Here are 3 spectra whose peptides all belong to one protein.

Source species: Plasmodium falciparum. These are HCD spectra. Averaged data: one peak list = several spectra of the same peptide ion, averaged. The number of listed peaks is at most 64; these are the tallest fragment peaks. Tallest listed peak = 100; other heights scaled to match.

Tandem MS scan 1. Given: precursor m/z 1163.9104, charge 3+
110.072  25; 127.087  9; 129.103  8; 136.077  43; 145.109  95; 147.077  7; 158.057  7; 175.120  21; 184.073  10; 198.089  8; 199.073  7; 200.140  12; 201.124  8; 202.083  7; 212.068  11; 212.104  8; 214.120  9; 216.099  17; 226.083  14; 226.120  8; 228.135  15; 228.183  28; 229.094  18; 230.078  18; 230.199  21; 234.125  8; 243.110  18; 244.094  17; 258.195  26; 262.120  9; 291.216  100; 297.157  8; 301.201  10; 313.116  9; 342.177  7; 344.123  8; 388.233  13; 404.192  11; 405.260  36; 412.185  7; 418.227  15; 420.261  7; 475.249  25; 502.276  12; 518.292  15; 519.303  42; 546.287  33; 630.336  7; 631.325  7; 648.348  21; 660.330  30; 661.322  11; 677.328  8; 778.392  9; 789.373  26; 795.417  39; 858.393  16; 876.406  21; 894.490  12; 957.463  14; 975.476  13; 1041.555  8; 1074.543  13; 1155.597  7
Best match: (itraq4)-LC(cam)GANESVVISSK(itraq4)DDEDNLNFVFENNK(itraq4)
Match confidence: 99%
Not ruled out: none in contention
Marked peaks:
* 291.216 = y1
* 405.260 = y2
* 519.303 = y3
* 648.348 = y4
* 795.417 = y5
* 894.490 = y6
* 1041.555 = y7
* 1155.597 = y8
* 258.195 = b1
* 418.227 = b2
* 475.249 = b3
* 546.287 = b4
* 660.330 = b5
* 789.373 = b6
* 876.406 = b7
* 975.476 = b8
* 1074.543 = b9
* 388.233 = y2-NH3
* 502.276 = y3-NH3
* 630.336 = y4-H2O
* 631.325 = y4-NH3
* 778.392 = y5-NH3
* 858.393 = b7-H2O
* 957.463 = b8-H2O
* 230.199 = a1
* 518.292 = a4
* 200.140 = internal NL-CO
* 201.124 = internal IS
* 202.083 = internal DN-CO
* 216.099 = internal NE-CO
* 226.083 = internal NE-H2O
* 228.135 = internal NL
* 229.094 = internal NN
* 230.078 = internal DN
* 234.125 = internal NF-CO
* 243.110 = internal GAN
* 244.094 = internal NE
* 262.120 = internal NF
* 342.177 = internal NLN
* 145.109 = intact tag
* 661.322 = b5 iso1

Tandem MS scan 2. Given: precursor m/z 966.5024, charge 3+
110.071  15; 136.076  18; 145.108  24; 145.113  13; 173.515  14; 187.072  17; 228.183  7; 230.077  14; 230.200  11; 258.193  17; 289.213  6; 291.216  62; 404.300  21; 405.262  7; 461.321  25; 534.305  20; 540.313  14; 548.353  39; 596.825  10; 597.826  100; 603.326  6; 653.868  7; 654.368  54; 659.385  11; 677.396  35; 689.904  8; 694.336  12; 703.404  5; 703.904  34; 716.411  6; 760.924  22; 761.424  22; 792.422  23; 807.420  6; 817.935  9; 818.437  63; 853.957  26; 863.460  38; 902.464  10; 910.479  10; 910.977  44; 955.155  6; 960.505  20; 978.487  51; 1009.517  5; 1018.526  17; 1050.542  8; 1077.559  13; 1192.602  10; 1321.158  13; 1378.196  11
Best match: (itraq4)-LFEC(cam)IK(itraq4)DLVNDANVDADESGLK(itraq4)
Match confidence: 99%
Not ruled out: none in contention
Marked peaks:
* 291.216 = y1
* 404.300 = y2
* 461.321 = y3
* 548.353 = y4
* 677.396 = y5
* 792.422 = y6
* 863.460 = y7
* 978.487 = y8
* 1077.559 = y9
* 258.193 = b1
* 405.262 = b2
* 534.305 = b3
* 694.336 = b4
* 807.420 = b5
* 540.313 = b6++
* 597.826 = b7++
* 654.368 = b8++
* 703.904 = b9++
* 760.924 = b10++
* 818.437 = b11++
* 853.957 = b12++
* 910.977 = b13++
* 960.505 = b14++
* 659.385 = y5-H2O
* 902.464 = b13-NH3++
* 1009.517 = b15-NH3++
* 230.200 = a1
* 187.072 = internal DA
* 230.077 = internal ND
* 145.108 = intact tag
* 761.424 = b10++ iso1

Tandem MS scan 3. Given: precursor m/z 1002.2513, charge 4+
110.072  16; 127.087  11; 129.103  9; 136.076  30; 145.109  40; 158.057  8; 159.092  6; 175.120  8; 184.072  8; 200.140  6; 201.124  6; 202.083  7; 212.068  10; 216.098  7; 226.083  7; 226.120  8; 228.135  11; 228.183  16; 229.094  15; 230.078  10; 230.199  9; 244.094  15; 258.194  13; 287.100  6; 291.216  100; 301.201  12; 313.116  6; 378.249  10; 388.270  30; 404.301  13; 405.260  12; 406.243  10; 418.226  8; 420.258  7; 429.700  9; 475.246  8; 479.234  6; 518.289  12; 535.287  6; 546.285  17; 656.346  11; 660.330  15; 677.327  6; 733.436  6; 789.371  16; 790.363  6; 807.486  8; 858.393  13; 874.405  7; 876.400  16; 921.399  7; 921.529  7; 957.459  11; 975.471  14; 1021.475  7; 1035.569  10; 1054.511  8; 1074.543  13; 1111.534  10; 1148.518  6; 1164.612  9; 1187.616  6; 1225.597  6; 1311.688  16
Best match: (itraq4)-LC(cam)GANESVVISSK(itraq4)DDEDNLNFVFENNK(itraq4)EDK(itraq4)
Match confidence: 99%
Not ruled out: none in contention
Marked peaks:
* 291.216 = y1
* 406.243 = y2
* 535.287 = y3
* 807.486 = y4
* 921.529 = y5
* 1035.569 = y6
* 518.289 = y6++
* 1164.612 = y7
* 1311.688 = y8
* 656.346 = y8++
* 258.194 = b1
* 418.226 = b2
* 475.246 = b3
* 546.285 = b4
* 660.330 = b5
* 789.371 = b6
* 876.400 = b7
* 975.471 = b8
* 1074.543 = b9
* 1187.616 = b10
* 1054.511 = b17++
* 1111.534 = b18++
* 858.393 = b7-H2O
* 957.459 = b8-H2O
* 230.199 = a1
* 200.140 = internal NL-CO
* 201.124 = internal IS
* 202.083 = internal DN-CO
* 216.098 = internal NE-CO
* 226.083 = internal NE-H2O
* 228.135 = internal NL
* 229.094 = internal NN
* 230.078 = internal DN
* 244.094 = internal NE
* 145.109 = intact tag
* 790.363 = b6 iso1

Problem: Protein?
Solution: Proliferating cell nuclear antigen 1 (PCNA1, P61074).

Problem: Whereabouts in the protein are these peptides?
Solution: LFECIKDLVNDANVDADESGLK (15-36), LCGANESVVISSKDDEDNLNFVFENNK (81-107), LCGANESVVISSKDDEDNLNFVFENNKEDK (81-110).

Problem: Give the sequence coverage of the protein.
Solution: That is 52 of 274 residues, so 19%.